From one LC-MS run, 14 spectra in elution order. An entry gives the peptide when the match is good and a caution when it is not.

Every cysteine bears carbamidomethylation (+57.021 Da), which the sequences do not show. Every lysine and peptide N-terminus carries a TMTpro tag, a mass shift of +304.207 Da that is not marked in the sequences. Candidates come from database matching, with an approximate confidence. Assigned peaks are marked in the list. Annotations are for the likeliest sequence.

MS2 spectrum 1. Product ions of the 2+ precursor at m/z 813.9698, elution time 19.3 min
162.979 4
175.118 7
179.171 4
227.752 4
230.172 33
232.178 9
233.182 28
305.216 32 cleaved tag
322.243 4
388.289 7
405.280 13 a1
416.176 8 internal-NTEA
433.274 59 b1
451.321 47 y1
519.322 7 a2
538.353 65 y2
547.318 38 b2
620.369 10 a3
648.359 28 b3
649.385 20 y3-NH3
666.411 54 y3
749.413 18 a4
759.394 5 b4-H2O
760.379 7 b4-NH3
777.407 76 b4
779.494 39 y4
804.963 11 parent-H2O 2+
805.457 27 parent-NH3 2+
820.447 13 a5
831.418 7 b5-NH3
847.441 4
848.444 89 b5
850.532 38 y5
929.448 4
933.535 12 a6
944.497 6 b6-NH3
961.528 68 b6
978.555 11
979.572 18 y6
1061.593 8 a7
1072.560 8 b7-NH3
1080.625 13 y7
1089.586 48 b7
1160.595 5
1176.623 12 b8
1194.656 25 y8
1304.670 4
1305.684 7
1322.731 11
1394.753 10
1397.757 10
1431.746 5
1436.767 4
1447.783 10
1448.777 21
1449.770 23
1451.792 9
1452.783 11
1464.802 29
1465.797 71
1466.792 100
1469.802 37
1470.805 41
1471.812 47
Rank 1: QNTEALQSK
Chance of being right: 0.99
Calculated monoisotopic mass: 1625.9234 Da
Bonds covered: 8 of 8
Precursor neutral mass: 1625.925 Da
Residues whose order the peaks leave open: none

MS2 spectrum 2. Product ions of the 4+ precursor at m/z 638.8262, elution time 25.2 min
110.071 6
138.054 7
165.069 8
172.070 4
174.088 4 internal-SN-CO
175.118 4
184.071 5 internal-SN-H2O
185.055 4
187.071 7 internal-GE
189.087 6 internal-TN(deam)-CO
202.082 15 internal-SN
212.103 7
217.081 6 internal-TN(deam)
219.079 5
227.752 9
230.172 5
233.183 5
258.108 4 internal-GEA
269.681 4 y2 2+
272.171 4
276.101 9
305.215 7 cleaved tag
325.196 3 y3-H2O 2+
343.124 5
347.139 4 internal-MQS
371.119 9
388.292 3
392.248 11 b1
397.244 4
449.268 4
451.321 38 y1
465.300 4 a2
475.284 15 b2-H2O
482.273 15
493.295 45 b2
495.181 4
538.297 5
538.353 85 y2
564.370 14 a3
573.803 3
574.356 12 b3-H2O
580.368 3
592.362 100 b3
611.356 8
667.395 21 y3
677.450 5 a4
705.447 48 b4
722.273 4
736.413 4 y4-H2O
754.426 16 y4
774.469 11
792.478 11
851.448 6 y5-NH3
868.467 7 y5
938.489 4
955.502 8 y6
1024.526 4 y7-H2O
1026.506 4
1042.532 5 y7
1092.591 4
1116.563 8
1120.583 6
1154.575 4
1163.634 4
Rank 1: STVLTN(deam)GEAAMQSSNSESK picked at isotope +2
Chance of being right: 0.85
Calculated monoisotopic mass: 2549.2776 Da
Bonds covered: 11 of 18
Precursor neutral mass: 2551.276 Da (M+2 peak)
Residues whose order the peaks leave open: T5-Q12

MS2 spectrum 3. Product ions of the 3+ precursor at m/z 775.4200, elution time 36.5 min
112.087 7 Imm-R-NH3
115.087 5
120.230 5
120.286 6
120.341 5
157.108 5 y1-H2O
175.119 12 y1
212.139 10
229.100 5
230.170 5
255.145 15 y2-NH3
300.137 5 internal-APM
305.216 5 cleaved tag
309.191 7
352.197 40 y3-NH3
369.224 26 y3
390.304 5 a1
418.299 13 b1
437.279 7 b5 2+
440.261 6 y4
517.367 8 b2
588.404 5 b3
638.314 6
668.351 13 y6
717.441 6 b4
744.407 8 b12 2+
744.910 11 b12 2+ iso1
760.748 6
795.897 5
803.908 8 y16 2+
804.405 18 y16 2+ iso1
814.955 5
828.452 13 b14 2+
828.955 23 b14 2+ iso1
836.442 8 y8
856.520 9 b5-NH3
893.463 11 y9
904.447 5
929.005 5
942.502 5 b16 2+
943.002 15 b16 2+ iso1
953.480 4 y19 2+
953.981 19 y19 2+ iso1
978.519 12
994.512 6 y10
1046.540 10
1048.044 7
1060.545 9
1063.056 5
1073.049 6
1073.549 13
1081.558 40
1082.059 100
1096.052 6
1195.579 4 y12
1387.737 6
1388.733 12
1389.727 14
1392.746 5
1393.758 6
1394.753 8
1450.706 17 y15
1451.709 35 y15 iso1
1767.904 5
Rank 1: IVAERPGTNSTGPAPMAPPR picked at isotope +1
Chance of being right: 0.80
Lower-ranked matches: IVAERPGTN(deam)STGPAPMAPPR, 0.10
The extra dalton could be deamidation or an isotope peak.
Precursor neutral mass: 2323.238 Da (M+1 peak)

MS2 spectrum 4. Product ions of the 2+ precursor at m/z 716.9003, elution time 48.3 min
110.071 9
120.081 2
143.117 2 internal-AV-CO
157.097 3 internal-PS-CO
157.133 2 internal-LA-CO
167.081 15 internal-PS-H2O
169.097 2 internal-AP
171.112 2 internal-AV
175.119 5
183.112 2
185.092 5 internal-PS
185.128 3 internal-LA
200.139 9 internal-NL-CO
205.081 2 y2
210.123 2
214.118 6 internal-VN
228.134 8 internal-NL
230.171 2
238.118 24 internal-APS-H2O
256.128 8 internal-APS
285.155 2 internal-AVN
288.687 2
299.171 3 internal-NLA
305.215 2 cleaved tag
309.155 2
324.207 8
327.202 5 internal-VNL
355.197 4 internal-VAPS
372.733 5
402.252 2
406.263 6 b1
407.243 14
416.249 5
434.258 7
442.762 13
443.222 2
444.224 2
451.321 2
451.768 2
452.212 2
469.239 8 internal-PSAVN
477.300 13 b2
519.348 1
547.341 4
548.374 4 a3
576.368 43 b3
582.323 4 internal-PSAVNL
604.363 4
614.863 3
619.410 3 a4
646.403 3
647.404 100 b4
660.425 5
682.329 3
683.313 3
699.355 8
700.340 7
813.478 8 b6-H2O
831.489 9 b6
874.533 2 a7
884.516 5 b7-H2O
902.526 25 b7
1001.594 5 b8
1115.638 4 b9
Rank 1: TAVAPSAVNLAD
Chance of being right: 0.99
Calculated monoisotopic mass: 1431.7894 Da
Bonds covered: 9 of 11
Precursor neutral mass: 1431.786 Da
Residues whose order the peaks leave open: P5-S6, A11-D12

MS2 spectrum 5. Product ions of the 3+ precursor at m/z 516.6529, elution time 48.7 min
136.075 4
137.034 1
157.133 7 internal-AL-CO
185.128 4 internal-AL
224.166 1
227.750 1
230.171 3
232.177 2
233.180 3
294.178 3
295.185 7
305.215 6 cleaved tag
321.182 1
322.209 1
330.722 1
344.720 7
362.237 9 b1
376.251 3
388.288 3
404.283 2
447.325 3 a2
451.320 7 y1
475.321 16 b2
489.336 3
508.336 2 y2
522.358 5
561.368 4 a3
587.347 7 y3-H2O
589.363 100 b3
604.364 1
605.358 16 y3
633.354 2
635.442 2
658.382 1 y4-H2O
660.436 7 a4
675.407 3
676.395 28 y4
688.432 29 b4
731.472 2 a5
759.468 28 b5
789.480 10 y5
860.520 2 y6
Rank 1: GINVALAN(-nh3)GK
Chance of being right: 0.75
Precursor neutral mass: 1546.937 Da

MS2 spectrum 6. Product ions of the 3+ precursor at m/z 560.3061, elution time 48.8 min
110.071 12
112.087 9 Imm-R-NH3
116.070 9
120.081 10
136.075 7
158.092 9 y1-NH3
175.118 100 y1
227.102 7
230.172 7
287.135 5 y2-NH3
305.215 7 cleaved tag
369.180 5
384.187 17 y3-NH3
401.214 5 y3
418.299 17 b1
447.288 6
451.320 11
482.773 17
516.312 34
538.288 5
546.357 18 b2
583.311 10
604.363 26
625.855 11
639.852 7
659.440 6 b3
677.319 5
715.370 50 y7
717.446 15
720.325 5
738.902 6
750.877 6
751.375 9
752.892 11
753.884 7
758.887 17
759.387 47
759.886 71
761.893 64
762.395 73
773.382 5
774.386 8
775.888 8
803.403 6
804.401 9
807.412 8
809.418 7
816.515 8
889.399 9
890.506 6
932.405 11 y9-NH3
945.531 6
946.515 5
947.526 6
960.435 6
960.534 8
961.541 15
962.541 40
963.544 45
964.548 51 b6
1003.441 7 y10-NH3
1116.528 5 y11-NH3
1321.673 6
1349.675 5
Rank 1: IQIAPDSGGLPER with a sodium ion in place of a proton (+21.982 Da) (unlocalised)
Chance of being right: 0.90
Precursor neutral mass: 1677.896 Da

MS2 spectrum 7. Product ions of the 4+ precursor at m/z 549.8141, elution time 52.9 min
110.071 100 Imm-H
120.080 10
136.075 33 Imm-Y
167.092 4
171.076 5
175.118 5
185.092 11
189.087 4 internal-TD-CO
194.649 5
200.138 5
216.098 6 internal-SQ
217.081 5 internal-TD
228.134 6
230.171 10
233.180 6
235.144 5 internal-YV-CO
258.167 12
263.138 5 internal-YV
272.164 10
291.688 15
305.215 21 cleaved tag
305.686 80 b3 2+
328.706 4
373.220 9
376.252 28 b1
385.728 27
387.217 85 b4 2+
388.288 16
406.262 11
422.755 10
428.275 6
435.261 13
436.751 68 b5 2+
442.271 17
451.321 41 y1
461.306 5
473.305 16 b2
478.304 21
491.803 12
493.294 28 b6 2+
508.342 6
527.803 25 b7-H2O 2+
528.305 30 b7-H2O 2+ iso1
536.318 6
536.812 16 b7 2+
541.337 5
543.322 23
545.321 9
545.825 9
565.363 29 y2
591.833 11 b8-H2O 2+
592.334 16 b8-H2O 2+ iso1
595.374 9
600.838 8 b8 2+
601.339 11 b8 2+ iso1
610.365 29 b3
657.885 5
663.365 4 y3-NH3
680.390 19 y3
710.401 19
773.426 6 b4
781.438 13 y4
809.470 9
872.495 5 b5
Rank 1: APHYVLSQLTTDNK picked at isotope +1
Chance of being right: 0.99
Calculated monoisotopic mass: 2194.2243 Da
Bonds covered: 12 of 13
Precursor neutral mass: 2195.227 Da (M+1 peak)
Residues whose order the peaks leave open: L9-T10

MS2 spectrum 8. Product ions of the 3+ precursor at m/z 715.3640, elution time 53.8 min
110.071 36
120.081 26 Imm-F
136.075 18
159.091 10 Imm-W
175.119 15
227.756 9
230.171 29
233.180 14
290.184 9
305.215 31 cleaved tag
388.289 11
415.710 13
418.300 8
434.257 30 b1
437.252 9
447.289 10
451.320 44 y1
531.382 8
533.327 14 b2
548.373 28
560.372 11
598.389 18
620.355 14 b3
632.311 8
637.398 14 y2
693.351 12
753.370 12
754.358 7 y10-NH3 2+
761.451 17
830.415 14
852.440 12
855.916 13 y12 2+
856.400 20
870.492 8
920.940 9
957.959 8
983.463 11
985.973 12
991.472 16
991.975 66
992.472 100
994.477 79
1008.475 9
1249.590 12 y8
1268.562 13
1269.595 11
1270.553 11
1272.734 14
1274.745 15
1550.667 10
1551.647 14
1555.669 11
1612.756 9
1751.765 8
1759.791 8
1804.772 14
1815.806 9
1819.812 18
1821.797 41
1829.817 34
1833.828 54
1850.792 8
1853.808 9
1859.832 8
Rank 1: EVSFQSTGESEWK with a sodium ion in place of a proton (+21.982 Da); the site is not settled
Chance of being right: 0.90
Precursor neutral mass: 2143.070 Da

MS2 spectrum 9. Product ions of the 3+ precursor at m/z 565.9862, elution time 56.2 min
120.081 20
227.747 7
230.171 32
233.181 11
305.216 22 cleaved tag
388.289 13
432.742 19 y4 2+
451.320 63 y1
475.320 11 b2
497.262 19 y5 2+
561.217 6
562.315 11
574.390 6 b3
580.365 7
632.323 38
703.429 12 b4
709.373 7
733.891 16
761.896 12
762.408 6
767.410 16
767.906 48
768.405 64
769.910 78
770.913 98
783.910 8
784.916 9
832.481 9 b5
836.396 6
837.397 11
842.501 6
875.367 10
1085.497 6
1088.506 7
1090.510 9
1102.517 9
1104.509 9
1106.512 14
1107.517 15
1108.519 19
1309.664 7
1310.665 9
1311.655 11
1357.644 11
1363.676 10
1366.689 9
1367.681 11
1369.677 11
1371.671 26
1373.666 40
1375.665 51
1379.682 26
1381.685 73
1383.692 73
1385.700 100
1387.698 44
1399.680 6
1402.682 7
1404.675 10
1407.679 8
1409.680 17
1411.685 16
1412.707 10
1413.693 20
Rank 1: GLVEEYVEK with a sodium ion in place of a proton (+21.982 Da); the site is not settled
Chance of being right: 0.35
Precursor neutral mass: 1694.937 Da

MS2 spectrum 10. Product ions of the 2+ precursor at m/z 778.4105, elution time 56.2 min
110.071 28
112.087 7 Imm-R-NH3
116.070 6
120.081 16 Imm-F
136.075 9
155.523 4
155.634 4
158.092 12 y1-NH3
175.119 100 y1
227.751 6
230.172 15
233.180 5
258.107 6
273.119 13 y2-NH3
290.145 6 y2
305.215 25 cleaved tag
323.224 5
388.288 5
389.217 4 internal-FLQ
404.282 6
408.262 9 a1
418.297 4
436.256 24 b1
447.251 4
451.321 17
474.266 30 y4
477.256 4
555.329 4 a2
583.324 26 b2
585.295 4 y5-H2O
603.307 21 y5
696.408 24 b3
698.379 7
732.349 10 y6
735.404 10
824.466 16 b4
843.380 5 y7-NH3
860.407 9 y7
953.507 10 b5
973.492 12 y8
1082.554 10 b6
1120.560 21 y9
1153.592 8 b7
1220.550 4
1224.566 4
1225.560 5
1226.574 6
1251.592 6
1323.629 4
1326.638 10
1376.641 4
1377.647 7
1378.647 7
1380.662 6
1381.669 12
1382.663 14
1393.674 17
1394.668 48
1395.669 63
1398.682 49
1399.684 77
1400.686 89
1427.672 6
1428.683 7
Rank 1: MFLQEEAIDR
Chance of being right: 0.99
Calculated monoisotopic mass: 1554.8037 Da
Bonds covered: 9 of 9
Precursor neutral mass: 1554.806 Da
Residues whose order the peaks leave open: none

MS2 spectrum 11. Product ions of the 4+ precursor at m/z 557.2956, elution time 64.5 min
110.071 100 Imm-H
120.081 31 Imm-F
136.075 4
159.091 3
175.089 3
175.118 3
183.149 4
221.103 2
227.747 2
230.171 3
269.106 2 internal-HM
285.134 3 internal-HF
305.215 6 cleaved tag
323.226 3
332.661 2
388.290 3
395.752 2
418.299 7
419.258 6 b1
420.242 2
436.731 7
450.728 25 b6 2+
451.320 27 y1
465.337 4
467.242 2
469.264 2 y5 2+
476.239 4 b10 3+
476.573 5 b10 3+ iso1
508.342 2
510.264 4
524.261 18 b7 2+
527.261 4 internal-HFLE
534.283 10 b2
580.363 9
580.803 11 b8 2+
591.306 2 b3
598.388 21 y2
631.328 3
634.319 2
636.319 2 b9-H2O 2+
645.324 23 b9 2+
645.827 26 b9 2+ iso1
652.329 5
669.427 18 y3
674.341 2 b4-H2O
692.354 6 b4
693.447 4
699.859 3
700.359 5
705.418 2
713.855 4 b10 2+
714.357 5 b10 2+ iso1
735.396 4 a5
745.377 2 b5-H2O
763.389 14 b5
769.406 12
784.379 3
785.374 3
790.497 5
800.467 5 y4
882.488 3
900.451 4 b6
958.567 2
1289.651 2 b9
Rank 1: NN(deam)GTAHFLEHMAFK
Chance of being right: 0.90
Lower-ranked matches: N(deam)NGTAHFLEHMAFK, 0.10
Same sequence; the site is what is uncertain.
Calculated monoisotopic mass: 2225.1549 Da
Bonds covered: 13 of 13
Precursor neutral mass: 2225.153 Da
Residues whose order the peaks leave open: none

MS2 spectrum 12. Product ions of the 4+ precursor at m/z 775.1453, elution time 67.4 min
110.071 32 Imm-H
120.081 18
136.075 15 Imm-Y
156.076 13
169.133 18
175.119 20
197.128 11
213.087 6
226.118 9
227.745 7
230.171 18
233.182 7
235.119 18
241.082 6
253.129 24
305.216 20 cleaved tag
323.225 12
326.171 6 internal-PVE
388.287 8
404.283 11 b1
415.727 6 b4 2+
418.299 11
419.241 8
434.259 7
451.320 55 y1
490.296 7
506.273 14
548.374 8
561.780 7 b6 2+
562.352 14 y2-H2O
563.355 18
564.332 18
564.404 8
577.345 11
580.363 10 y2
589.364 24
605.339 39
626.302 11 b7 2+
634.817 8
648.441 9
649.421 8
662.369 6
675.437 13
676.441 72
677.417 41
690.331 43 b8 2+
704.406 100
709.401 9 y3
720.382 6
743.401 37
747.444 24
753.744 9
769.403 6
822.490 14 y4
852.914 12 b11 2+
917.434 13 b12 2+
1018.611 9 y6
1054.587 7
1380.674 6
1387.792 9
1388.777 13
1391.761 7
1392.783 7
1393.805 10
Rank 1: VW(diox)AHYEEQPVEEVM(ox)PVLEEK
Chance of being right: 0.85
Calculated monoisotopic mass: 3096.5611 Da
Bonds covered: 12 of 19
Precursor neutral mass: 3096.552 Da
Residues whose order the peaks leave open: W2-H4, Y5-E6, P9-E11, V13-M14, P15-V16

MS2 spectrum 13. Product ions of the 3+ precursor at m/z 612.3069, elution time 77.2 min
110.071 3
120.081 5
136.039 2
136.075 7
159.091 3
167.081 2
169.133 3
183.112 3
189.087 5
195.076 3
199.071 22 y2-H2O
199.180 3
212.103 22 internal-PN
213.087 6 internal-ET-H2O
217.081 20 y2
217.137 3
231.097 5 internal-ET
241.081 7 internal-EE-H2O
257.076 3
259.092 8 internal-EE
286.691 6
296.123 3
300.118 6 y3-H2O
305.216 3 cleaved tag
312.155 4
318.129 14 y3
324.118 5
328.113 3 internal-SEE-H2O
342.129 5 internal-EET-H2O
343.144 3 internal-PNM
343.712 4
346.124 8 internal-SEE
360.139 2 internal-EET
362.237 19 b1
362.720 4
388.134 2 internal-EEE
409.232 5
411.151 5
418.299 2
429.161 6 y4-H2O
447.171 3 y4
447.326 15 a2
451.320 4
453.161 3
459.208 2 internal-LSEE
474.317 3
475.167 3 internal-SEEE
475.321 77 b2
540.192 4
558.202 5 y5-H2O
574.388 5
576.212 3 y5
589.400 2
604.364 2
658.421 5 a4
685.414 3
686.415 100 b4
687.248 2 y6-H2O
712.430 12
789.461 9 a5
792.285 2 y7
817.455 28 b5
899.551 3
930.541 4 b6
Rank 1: GIPNMLLSEEETES(-h2o)
Chance of being right: 0.45
Lower-ranked matches: GIPNMLLSEEETE(-h2o)S, 0.35; GIPNMLLSEEET(-h2o)ES, 0.10
Same sequence; the site is what is uncertain.
Precursor neutral mass: 1833.899 Da

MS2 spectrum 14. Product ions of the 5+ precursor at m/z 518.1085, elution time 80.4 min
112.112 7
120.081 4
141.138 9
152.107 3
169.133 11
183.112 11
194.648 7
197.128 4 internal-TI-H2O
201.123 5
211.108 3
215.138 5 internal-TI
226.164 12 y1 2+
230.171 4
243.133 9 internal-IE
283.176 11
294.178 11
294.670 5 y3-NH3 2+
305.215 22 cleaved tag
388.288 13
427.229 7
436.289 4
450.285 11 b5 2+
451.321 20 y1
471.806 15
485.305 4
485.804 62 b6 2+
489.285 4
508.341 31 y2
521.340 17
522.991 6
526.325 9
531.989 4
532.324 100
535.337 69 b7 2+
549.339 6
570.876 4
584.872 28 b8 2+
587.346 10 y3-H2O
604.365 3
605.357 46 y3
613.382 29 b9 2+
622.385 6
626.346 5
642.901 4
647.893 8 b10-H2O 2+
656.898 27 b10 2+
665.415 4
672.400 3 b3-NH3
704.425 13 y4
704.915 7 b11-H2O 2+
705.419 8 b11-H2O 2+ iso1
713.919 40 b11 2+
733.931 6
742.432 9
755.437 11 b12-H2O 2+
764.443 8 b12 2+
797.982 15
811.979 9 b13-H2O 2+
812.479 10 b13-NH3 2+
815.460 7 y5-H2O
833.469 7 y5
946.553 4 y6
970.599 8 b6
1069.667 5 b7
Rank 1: DRLPLAVVGSNTIIEVN(-nh3)GK
Chance of being right: 0.75
Precursor neutral mass: 2585.506 Da

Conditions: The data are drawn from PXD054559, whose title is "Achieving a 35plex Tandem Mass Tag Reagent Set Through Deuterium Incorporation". The sample was taken from Homo sapiens. The sample: material: cells. The protease here was trypsin. Fragmentation technique: HCD.